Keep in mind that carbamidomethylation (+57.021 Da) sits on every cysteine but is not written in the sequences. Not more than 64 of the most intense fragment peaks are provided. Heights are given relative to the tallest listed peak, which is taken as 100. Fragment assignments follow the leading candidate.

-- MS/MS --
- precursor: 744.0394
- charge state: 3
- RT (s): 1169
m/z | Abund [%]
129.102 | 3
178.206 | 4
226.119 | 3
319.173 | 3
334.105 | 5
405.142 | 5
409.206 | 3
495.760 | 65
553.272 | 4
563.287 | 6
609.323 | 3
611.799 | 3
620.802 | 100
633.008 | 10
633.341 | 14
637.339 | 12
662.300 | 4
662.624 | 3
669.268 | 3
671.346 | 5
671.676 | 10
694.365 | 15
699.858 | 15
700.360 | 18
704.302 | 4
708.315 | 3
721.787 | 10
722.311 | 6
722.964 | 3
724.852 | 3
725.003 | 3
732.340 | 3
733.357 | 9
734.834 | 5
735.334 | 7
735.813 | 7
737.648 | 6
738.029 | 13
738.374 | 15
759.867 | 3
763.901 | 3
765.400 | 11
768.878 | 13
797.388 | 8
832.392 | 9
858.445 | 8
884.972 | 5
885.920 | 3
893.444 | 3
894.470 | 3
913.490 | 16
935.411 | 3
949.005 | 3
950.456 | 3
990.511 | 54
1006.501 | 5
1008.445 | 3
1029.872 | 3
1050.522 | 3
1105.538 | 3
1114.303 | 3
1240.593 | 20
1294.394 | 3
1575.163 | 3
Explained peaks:
mz,ion
637.339,y7
319.173,y7²⁺
694.365,y8 +G
765.400,y9 +A
893.444,y10 +Q
990.511,y11 +P
495.760,y11²⁺
1105.538,y12 +D
553.272,y12²⁺
699.858,y15²⁺ +PPV
763.901,y16²⁺ +K
884.972,y19²⁺ +GGK
913.490,y20²⁺ +G
949.005,y21²⁺ +A
633.008,y21³⁺
671.346,y22³⁺ +D
700.360,y23³⁺ +S
334.105,b3 +MSD
405.142,b4 +A
704.302,b8
832.392,b9 +K
563.287,b12²⁺ +PPV
1240.593,b13 +D
620.802,b13²⁺
733.357,b15²⁺ +PQ
768.878,b16²⁺ +A
797.388,b17²⁺ +G
611.799,b13-H2O²⁺
724.852,b15-NH3²⁺
759.867,b16-H2O²⁺
738.029,precursor-H2O³⁺
226.119,internal PQ
409.206,internal PPVD
633.341,y21³⁺ iso1
671.676,y22³⁺ iso1
Ranking: {"MSDAGGGKKPPVDPQAGPGPGPGR": "99%"}
Modified residues: none | Formula: C94H152N30O31S | Cleavages seen: 13 of 23 | Observed mass: 2229.096 Da | Residues the ladder does not order: G6-K8, P10-V12, P18-R24

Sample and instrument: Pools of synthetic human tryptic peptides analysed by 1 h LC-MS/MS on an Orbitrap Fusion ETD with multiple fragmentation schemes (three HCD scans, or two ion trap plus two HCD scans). Conditions of this sample: run type: standard. Precursors were fragmented using HCD. The peptides are synthetic standards.